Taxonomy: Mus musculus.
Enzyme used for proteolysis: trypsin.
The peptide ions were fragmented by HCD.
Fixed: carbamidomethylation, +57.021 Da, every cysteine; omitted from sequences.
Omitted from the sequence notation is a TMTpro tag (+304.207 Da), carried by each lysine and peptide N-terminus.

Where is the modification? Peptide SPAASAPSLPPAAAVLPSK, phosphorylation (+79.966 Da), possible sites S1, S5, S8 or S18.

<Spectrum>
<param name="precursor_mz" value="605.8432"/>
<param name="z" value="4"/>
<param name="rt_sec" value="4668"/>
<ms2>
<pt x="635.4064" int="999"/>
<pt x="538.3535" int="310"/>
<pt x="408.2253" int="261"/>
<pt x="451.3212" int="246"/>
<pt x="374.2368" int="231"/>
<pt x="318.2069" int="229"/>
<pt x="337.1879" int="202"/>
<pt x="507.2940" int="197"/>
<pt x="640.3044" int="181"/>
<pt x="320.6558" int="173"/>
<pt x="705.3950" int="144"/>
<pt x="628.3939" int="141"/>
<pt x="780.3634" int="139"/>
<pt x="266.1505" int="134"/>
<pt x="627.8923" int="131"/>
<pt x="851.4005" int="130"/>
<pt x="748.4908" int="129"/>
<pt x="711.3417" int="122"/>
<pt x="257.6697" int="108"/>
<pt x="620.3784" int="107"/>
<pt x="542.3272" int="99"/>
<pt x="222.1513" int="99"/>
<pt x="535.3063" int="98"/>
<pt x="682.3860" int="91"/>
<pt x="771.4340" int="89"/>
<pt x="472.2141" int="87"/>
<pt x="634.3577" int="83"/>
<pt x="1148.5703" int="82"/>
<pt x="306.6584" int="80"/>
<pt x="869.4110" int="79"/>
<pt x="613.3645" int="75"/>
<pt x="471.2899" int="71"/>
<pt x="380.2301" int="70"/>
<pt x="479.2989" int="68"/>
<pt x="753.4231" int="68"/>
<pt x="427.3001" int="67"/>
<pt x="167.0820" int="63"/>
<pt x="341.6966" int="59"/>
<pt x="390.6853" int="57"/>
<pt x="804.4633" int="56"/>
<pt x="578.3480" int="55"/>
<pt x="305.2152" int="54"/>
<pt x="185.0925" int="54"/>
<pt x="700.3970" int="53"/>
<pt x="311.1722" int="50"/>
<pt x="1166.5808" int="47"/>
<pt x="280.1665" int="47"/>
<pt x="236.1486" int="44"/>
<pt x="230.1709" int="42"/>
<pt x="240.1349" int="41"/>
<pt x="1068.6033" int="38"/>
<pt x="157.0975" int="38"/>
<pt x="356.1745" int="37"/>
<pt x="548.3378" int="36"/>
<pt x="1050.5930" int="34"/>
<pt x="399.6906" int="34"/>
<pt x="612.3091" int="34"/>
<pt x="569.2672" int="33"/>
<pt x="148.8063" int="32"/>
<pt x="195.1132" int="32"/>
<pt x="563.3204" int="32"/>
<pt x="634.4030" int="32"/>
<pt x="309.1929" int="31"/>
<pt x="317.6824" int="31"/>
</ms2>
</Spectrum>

Site: S1. Peptide: S(ph)PAASAPSLPPAAAVLPSK. The signal assigned to b1 at 472.2141, b3 at 640.3044 and b4 at 711.3417 is compatible with S1 and not with S5. When tested against b1 at 472.2141, b3 at 640.3044 and b4 at 711.3417, the placement at S1 holds and the placement at S8 does not. Ion evidence (y3^2 at 318.2069, y2 at 538.3535 and y3 at 635.4064) fits S1, not S18.

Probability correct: 99%
Annotated peaks:
635.4064	y3
538.3535	y2
408.2253	internal-PPAAA
451.3212	y1
318.2069	y3^2
337.1879	internal-PPAA
507.2940	internal-PPAAAV
640.3044	b3
628.3939	y10^2 isotope
780.3634	b5-18
266.1505	internal-PPA
627.8923	y10^2
851.4005	b6-18
748.4908	y4
711.3417	b4
542.3272	b3-98
771.4340	b6-98
472.2141	b1
1148.5703	b9-18
869.4110	b6
613.3645	b4-98
471.2899	b2-98
167.0820	internal-PS-18
305.2152	whole tag
185.0925	internal-PS
700.3970	b5-98
311.1722	internal-PAAA
1166.5808	b9
240.1349	internal-PAA
1068.6033	b9-98
157.0975	internal-PS-28
612.3091	a3
569.2672	b2
195.1132	internal-PP
563.3204	internal-PSLPPA